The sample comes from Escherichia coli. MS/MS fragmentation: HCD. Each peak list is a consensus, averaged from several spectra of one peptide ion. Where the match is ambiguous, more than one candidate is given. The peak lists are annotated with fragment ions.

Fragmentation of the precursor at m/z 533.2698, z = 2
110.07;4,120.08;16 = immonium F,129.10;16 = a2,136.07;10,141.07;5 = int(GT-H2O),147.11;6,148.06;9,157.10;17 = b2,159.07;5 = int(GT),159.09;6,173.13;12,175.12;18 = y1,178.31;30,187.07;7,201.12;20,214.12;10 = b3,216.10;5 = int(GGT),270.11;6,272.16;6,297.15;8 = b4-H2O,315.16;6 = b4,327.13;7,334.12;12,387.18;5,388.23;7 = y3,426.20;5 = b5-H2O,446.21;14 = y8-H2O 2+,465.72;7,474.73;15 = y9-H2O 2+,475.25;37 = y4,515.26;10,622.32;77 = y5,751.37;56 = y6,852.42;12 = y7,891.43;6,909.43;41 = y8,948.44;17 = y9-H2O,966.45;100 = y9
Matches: {"VGGTEFSNVR": "high, 99%"}
Modifications: none | Monoisotopic mass: 1064.5251 Da | Explained intensity: 75% | Cleavages seen: 8 of 9 | Protein match: NADP-dependent 3-hydroxy acid dehydrogenase YdfG (ydfG, P39831) | Residues: 180-189 | Species: Escherichia coli